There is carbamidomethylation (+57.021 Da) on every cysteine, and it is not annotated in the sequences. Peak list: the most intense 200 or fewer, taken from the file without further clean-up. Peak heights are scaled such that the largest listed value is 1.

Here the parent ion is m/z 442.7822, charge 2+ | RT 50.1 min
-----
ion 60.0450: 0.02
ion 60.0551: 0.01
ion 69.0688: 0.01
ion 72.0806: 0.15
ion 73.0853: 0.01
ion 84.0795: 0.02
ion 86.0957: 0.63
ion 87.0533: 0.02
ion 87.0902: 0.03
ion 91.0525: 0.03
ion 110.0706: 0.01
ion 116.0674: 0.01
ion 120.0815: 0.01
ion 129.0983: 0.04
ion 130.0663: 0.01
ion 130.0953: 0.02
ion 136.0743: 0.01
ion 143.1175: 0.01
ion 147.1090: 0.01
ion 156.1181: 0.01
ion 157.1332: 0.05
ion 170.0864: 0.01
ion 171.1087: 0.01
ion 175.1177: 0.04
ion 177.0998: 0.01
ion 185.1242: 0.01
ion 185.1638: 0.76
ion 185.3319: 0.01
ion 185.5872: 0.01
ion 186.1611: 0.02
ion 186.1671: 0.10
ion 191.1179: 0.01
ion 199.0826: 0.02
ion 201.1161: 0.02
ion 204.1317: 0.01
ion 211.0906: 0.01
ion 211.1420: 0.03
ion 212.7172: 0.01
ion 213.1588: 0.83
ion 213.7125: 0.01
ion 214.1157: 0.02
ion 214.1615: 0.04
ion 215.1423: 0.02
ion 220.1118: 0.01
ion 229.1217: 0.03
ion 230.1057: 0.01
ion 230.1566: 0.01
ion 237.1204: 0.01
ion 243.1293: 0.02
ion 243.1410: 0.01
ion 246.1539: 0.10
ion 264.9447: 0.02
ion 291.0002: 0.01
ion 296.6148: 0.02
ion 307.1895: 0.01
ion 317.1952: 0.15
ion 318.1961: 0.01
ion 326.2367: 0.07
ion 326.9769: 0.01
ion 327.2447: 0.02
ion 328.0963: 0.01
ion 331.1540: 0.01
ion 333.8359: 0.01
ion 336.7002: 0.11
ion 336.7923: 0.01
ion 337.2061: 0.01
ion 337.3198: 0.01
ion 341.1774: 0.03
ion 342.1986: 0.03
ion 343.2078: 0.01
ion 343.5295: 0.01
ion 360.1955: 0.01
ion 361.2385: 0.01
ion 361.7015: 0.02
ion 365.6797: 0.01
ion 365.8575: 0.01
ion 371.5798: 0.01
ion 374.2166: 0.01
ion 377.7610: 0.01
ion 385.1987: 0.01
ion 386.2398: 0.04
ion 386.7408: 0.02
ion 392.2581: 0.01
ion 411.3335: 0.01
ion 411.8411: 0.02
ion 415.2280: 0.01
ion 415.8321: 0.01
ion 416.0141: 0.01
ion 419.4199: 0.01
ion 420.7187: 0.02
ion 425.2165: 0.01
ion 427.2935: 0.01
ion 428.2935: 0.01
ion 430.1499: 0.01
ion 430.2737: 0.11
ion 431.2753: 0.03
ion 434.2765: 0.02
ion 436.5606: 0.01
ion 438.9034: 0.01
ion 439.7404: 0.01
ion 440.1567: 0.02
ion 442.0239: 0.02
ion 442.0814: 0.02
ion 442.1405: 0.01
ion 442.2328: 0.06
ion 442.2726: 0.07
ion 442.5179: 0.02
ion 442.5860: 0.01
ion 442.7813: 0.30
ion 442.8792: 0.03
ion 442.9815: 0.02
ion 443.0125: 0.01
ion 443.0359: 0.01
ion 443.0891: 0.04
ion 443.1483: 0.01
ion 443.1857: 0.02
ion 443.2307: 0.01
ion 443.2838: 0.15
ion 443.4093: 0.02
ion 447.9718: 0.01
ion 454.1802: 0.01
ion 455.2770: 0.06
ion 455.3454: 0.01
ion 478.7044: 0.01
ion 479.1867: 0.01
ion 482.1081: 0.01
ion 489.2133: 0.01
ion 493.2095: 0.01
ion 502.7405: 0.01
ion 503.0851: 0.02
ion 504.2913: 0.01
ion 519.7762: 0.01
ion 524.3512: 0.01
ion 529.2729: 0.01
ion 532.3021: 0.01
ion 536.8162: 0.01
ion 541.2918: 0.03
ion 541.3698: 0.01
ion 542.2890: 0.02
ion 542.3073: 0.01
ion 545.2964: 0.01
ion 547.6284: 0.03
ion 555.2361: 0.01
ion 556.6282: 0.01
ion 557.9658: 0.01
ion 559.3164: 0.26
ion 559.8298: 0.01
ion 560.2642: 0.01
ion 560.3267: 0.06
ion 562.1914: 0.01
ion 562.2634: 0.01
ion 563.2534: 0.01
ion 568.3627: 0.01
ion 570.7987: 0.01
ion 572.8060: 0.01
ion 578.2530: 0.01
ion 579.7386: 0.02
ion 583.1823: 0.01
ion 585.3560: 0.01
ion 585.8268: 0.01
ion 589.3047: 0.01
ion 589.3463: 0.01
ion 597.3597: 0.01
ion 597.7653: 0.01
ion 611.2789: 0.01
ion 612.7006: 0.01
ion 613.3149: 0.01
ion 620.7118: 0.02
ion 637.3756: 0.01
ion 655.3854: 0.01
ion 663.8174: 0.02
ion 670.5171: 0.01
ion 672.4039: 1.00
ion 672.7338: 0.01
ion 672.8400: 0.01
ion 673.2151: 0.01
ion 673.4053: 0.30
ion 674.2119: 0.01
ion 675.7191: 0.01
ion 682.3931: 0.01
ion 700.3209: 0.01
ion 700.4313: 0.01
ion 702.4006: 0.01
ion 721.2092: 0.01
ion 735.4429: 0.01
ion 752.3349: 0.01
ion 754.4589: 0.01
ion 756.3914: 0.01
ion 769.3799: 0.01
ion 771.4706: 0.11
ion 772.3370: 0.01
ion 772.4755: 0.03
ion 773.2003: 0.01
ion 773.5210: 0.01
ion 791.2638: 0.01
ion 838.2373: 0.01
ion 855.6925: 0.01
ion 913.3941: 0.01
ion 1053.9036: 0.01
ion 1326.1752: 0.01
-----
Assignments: immonium V 72.08 | immonium V+i 73.09 | immonium L/I 86.10 | y1 175.12 | a2 185.16 | b2 213.16 | b2+i 214.16 | y2 246.15 | y3 317.20 | y3+i 318.20 | b3 326.24 | y6²⁺ 336.70 | int VLE 342.20 | y7²⁺ 386.24 | y7²⁺+i 386.74 | y4 430.27 | y4+i 431.28 | parent-NH3²⁺ 434.28 | parent²⁺ 442.78 | b4 455.28 | y5 559.32 | b5 568.36 | y6-NH3 655.39 | y6 672.40 | y7-NH3 754.46 | y7 771.47 | y7+i 772.48
Ranked matches: {"IVLELAAR": "confident, 99%"}
Modified residues: none | Chemical formula: C40H73N11O11 | Calculated monoisotopic mass: 883.5491 Da | Precursor mass error: +0.8 ppm | From protein: aldehyde dehydrogenase (NAD(+)) (L484_014994, W9RMT5) | Precursor neutral mass: 883.550 Da

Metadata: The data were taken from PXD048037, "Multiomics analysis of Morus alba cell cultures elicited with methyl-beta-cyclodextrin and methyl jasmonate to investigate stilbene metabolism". Sample origin: Morus alba. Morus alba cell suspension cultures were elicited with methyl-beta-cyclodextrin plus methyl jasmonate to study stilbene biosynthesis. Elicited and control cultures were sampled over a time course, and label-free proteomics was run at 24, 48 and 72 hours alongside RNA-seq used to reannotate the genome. Experimental condition: material: suspension culture cells; extract: total protein, phenol extraction, tryptic digest. Proteins were digested with trypsin. Fragmentation: CID; instrument: 6550 iFunnel Q-TOF LC/MS.